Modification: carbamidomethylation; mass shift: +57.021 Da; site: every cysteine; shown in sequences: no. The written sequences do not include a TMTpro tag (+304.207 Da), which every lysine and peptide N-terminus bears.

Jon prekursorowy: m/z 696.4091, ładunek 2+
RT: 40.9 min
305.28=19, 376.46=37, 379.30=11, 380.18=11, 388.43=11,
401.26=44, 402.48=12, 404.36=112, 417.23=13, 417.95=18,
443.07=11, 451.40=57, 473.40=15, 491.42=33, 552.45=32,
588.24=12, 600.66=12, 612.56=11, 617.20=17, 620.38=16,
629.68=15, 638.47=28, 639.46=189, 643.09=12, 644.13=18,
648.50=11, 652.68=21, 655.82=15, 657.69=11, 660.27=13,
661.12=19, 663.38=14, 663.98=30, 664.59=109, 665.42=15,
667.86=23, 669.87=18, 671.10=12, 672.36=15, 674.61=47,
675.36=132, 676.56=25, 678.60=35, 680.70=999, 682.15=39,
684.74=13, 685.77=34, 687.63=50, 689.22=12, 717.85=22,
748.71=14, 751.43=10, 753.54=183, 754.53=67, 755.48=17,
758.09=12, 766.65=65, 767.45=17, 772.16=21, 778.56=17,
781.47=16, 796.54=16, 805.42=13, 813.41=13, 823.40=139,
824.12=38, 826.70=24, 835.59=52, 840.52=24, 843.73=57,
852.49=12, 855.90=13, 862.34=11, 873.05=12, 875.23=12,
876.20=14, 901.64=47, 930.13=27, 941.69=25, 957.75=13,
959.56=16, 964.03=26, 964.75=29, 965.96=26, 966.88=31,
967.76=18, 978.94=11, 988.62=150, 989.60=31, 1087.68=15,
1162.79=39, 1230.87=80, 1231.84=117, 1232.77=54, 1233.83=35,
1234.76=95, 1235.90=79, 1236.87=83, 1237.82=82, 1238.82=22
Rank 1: VSFDSTK (confidence 0.99)
Calculated mass: 1390.7953 Da; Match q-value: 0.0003; Taxon: Homo sapiens; Residues whose order the peaks leave open: none
Fragment matches:
  639.46 y3
  753.54 b4
  988.62 y6
  404.36 b1
  451.40 y1
  687.63 prec-H2O++
  901.64 y5
  376.46 a1
  491.42 b2
  552.45 y2
  989.60 y6 isotope
  638.47 b3
  941.69 b6
  840.52 b5

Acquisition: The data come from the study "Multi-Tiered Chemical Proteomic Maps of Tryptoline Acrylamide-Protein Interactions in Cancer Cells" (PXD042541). The sample material stems from Homo sapiens. Sample details: strain: Ramos; material: cells. Enzyme used for proteolysis: trypsin. Peptides were fragmented with CID. Fragments were measured at unit resolution, so match them within 0.5 m/z.